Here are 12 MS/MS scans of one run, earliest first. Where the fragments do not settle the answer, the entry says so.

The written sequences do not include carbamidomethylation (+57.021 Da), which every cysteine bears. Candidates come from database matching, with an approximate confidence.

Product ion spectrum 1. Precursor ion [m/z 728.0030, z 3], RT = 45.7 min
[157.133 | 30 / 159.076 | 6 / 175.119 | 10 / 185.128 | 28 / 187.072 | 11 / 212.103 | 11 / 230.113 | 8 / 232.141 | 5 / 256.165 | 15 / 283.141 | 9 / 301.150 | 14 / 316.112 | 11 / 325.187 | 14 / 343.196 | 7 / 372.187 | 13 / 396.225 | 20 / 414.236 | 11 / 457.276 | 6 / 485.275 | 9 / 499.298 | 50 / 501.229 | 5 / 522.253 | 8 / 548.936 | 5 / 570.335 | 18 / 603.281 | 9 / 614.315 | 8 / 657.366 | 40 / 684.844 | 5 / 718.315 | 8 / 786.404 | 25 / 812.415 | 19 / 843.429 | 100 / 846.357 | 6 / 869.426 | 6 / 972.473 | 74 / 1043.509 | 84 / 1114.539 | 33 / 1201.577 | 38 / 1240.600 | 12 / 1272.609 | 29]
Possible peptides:
* (ac)-SGEENPASKPTPVQDAQGDGR, probability 0.90
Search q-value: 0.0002
Neutral mass: 2180.987 Da
Peak assignments:
ion	m/z
y16++	812.415
y12	1240.600
b2	187.072
b3	316.112
y1	175.119
y6	603.281
y7	718.315
a2	159.076
y17++	869.426
y8	846.357
y13++	684.844
y2	232.141
Another precursor seems to contribute: AIASAAEGESAPQVR (2+, m/z 728.87): b2 185.128, b3 256.165, b4 343.196, b5 414.236, b6 485.275, y4 499.298, y5 570.335, b7 614.315, y6 657.366, y8 843.429, y9 972.473, y10 1043.509, y12 1201.577

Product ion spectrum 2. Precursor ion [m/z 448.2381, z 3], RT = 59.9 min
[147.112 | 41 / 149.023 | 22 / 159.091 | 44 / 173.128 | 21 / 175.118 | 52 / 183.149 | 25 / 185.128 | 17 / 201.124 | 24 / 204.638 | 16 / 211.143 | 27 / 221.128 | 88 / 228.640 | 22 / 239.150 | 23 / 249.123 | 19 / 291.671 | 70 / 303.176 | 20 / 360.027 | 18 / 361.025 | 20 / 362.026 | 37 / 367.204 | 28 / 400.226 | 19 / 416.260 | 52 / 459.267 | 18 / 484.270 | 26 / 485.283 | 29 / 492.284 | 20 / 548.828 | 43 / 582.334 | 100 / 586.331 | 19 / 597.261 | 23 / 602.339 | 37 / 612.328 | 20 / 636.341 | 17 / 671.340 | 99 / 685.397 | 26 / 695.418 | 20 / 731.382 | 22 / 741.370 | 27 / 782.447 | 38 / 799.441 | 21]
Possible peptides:
* VRPMQEWLQR, probability 0.99
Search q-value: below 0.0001
Neutral mass: 1341.692 Da
Peak assignments:
ion	m/z
y1	175.118
y3	416.260
Imm-W	159.091
y4	602.339
b6	741.370
b4	484.270
b2-NH3	239.150
y5	731.382
y2	303.176
b5	612.328

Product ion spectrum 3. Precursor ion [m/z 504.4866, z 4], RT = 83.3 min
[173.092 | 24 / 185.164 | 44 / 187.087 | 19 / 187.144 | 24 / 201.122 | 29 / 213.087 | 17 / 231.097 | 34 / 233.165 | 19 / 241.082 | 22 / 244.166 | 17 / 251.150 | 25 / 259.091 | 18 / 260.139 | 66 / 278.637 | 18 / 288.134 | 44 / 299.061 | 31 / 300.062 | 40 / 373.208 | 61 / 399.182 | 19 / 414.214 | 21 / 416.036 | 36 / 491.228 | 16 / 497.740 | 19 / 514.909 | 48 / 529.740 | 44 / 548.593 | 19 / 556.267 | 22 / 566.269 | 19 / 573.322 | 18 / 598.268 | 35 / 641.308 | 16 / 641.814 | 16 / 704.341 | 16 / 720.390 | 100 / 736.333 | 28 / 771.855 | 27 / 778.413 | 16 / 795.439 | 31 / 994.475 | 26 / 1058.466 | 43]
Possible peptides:
* EELTAYLHPEEFPHM(ox)R, probability 0.90
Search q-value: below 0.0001
Neutral mass: 2013.917 Da
Peak assignments:
ion	m/z
y12+++	514.909
y8++	529.740
y8	1058.466
y9++	598.268
a2	231.097
y11++	736.333
y12++	771.855
y8-CH4SO	994.475
y4	556.267
b2-H2O	241.082
int(YLH)	414.214
y9-CH4SO++	566.269
y13+++	548.593
y8-CH4SO++	497.740
y9+++	399.182
b2	259.091
y4++	278.637
y11-CH4SO++	704.341
y11+++	491.228

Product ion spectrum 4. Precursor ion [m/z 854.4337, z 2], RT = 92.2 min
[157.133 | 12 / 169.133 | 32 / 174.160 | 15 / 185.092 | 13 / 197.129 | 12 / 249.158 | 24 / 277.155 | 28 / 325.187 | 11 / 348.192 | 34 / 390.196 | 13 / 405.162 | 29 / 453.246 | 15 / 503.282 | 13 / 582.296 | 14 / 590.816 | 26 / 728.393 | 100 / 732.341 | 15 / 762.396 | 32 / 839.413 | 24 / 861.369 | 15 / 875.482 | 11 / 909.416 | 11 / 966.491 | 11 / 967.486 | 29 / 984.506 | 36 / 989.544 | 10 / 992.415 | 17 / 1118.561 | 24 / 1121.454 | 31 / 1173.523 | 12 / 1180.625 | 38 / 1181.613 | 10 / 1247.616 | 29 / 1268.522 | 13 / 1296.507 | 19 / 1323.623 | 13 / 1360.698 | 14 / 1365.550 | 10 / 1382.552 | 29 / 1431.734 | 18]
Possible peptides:
* LYALEENLSSELQAK, probability 0.90
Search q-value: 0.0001
Neutral mass: 1706.853 Da
Peak assignments:
ion	m/z
b3	348.192
y7	762.396
y11	1247.616
b2	277.155
a2	249.158
y10	1118.561
y13	1431.734
y12	1360.698
y8	875.482

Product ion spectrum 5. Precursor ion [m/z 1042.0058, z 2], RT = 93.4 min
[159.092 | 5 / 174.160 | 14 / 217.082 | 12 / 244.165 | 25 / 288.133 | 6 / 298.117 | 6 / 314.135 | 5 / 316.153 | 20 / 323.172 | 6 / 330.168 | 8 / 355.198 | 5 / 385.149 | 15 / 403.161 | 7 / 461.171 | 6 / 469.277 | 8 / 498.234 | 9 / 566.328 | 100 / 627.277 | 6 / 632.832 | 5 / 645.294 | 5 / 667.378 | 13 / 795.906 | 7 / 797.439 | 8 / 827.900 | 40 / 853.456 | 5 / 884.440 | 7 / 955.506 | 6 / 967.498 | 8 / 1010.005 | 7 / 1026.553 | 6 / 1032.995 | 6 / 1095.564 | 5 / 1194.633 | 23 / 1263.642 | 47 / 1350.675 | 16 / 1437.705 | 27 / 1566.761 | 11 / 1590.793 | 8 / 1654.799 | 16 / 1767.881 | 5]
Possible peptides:
* SEVLPTDM(ox)PAASAPDVIEPK, probability 0.90
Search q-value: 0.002
Neutral mass: 2081.997 Da
Peak assignments:
ion	m/z
y16++	827.900
y2	244.165
y12	1194.633
b3	316.153
y16	1654.799
b2	217.082
y16-CH4SO	1590.793
y7	797.439
y16-CH4SO++	795.906
y17++	884.440
int(PTDM(ox))	461.171
y10	1026.553
y9	955.506
y17	1767.881
int(PTD)	314.135
y3-H2O	355.198
Another precursor seems to contribute: EWSLESSPAQNWTPPQPK (2+, m/z 1041.50): b3 403.161, y4 469.277, y5 566.328, y6 667.378, y7 853.456, y8 967.498, y11 1263.642, y12 1350.675, y13 1437.705, y14 1566.761

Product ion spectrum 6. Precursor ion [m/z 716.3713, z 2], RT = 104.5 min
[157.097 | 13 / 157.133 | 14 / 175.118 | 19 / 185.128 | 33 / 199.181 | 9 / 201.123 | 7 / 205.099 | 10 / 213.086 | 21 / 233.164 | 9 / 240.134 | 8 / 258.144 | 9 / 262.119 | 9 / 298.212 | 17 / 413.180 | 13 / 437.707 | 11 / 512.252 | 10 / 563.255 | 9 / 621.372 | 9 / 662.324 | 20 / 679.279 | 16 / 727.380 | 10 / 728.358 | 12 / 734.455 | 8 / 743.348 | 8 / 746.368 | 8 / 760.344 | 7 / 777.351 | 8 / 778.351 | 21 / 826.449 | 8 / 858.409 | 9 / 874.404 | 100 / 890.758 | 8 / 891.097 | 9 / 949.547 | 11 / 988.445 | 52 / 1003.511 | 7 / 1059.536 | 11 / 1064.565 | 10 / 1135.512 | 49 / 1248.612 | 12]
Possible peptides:
* FGYDTNLFTVVR, probability 0.90
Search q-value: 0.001
Neutral mass: 1430.728 Da
Peak assignments:
ion	m/z
y1	175.118
y8	949.547
y9	1064.565
b2	205.099
y5	621.372
y6	734.455
Another precursor seems to contribute: LALFNPDVSWDR (2+, m/z 716.87): b2 185.128, b3 298.212, y4 563.255, y5 662.324, y6 777.351, y7 874.404, y8 988.445, y9 1135.512

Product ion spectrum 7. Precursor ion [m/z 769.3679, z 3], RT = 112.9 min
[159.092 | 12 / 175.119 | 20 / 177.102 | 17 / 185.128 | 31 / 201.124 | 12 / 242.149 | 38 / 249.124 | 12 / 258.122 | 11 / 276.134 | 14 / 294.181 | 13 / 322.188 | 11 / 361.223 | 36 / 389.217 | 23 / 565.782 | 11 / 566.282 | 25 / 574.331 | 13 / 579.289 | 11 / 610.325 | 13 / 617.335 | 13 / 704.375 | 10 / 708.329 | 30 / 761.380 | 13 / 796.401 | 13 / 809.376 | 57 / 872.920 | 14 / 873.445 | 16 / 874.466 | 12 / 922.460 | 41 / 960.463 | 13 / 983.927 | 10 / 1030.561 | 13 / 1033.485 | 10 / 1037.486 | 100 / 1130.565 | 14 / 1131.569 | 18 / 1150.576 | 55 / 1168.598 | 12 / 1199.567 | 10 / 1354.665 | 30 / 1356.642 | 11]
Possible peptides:
* FEVGEGESLDLPCGLESAIQR, probability 0.60
* other, probability 0.40
Neutral mass: 2305.082 Da
Peak assignments:
ion	m/z
y1	175.119
y10 iso1	1131.569
y16++	872.920
y10	1130.565
y5	574.331
a2	249.124
y10++	565.782

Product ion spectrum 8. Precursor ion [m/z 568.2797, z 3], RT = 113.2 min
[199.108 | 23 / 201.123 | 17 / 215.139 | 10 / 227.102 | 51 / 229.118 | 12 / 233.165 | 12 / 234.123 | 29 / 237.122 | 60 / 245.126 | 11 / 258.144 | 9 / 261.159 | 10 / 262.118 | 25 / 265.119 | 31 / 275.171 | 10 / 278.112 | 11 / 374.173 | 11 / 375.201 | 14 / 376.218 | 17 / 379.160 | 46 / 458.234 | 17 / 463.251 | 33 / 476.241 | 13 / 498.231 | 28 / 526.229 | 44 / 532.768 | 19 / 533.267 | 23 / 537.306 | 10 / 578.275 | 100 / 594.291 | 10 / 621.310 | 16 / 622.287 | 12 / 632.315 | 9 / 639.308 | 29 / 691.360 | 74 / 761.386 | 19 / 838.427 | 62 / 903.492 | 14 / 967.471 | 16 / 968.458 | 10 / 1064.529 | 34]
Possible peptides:
* TYNFLPEFLDSTQK, probability 0.99
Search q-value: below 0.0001
Neutral mass: 1701.817 Da
Peak assignments:
ion	m/z
y5	578.275
y6	691.360
y7	838.427
a2	237.122
int(PE)	227.102
b3	379.160
b4	526.229
y9	1064.529
y4	463.251
b2	265.119
b5	639.308
int(NF-CO)	234.123
a4	498.231
int(NF)	262.118
y9++ iso1	533.267
int(PE-CO)	199.108
y9++	532.768
int(LD-CO)	201.123
y3	376.218
b5-H2O	621.310
y8	967.471
int(NFL)	375.201
int(FL-CO)	233.165
int(LD)	229.118
b5-NH3	622.287
int(PEF)	374.173
int(YN)	278.112
y2	275.171
int(FL)	261.159
y2-NH3	258.144

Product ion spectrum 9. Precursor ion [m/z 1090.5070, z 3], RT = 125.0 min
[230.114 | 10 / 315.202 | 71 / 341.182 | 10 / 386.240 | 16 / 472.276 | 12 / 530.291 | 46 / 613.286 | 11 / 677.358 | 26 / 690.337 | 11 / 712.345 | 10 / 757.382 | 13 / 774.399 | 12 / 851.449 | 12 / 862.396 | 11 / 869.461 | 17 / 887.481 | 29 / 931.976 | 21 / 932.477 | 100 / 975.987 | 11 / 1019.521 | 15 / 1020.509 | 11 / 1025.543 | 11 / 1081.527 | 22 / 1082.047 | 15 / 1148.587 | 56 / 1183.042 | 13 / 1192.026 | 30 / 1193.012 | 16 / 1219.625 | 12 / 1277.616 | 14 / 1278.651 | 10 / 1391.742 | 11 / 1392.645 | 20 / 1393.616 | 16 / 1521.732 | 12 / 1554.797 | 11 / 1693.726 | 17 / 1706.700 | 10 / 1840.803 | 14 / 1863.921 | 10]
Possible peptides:
* SASLLSSQLPTSGSLFGDEDEEDNLFGSAPAK, probability 0.90
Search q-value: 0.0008
Neutral mass: 3268.499 Da
Peak assignments:
ion	m/z
y3	315.202
y6	530.291
y23++	1192.026
b9	887.481
y7	677.358
y13	1392.645
y16	1693.726
b9-H2O	869.461
y4	386.240
y10	1019.521
y17	1840.803
y12	1277.616
b8-NH3	757.382
y23-H2O++	1183.042
b8	774.399
b5	472.276
b4-H2O	341.182

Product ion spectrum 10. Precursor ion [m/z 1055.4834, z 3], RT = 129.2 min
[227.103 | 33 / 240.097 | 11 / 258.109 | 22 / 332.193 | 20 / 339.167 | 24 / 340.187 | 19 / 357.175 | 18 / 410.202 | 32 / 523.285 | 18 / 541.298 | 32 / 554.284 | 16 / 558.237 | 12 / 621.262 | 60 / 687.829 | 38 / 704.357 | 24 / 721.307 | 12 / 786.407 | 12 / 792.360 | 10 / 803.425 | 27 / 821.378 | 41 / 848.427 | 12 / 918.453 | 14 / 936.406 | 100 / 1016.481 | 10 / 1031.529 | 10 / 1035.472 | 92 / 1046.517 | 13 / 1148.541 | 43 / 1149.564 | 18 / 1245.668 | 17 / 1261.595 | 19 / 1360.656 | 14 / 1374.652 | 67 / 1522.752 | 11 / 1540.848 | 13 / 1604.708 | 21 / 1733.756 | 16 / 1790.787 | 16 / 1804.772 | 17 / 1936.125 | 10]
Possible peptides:
* EQVALYVDLDDVAEDDPELVDSICENAK, probability 0.99
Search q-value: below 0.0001
Neutral mass: 3163.428 Da
Peak assignments:
ion	m/z
y8	936.406
y9	1035.472
y12	1374.652
y5	621.262
y7	821.378
y12++	687.829
int(PE)	227.103
b5	541.298
b4-H2O	410.202
b7	803.425
b6	704.357
b3-H2O	339.167
b2	258.109
y14	1604.708
y3	332.193
b11	1261.595
int(PEL)	340.187
b3	357.175
b5-H2O	523.285
y16	1804.772
b16	1790.787
y15	1733.756
b8	918.453
b12	1360.656
b7-NH3	786.407
b2-H2O	240.097
b9	1031.529

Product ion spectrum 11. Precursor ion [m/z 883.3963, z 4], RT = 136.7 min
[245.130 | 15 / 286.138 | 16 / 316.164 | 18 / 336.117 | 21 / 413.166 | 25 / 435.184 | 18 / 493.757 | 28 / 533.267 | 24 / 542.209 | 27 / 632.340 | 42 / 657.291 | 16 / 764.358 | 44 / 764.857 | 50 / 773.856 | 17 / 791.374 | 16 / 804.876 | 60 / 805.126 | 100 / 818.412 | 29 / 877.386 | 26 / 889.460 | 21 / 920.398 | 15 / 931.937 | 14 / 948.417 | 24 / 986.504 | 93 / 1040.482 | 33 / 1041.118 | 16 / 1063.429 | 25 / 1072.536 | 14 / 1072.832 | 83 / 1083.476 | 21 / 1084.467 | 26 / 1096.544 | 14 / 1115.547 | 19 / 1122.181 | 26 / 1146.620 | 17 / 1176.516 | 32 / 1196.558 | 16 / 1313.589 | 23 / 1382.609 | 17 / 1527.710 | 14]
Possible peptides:
* DGYVQVEEYIADLYSEEPGEEEPAWVQTER, probability 0.90
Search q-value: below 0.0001
Neutral mass: 3529.556 Da
Peak assignments:
ion	m/z
y8	986.504
y13++ iso1	764.857
y13++	764.358
y5	632.340
y6	818.412
y8++	493.757
int(PGEEE)	542.209
int(EEPG)	413.166
y4	533.267
b9	1083.476
y7	889.460
b3	336.117
y9	1115.547
b4	435.184
b12	1382.609
b10	1196.558
b8	920.398
y13	1527.710

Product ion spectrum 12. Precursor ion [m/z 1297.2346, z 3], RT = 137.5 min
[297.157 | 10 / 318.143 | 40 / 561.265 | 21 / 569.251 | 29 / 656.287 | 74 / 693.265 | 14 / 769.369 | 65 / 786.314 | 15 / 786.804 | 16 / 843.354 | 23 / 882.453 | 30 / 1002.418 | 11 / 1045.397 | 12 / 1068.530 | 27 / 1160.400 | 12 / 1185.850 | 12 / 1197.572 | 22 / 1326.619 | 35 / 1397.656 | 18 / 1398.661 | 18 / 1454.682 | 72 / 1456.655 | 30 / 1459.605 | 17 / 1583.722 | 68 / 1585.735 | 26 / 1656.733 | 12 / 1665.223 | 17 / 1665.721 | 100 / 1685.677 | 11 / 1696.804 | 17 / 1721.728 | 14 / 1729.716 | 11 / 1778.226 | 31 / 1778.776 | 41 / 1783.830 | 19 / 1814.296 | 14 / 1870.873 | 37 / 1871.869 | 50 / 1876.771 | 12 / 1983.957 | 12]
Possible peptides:
* YTAPQPEQCMFHDDWISSIEGAEEWILSGSYDK, probability 0.90
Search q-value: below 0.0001
Neutral mass: 3888.682 Da
Peak assignments:
ion	m/z
y6	656.287
y13	1454.682
y14	1583.722
y7	769.369
y17 iso1	1871.869
b3-H2O	318.143
y17	1870.873
y11	1326.619
y8	882.453
y5	569.251
y9	1068.530
y10	1197.572
b5	561.265
y16	1783.830
y12 iso1	1398.661
y12	1397.656
y28++	1665.223
y15	1696.804
y18	1983.957
y28-NH3++	1656.733
int(APQ)	297.157

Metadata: Sample from Cricetulus griseus. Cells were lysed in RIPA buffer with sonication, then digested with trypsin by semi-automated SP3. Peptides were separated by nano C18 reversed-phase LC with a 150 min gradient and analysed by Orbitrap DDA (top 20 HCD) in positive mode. Experimental condition: strain: CHO-K1 (monoclonal antibody producing); material: cells; medium: SFM-II; treatment: temperature shift to 31 °C. Digested with trypsin. Spectra from Orbitrap Eclipse, fragmentation method HCD.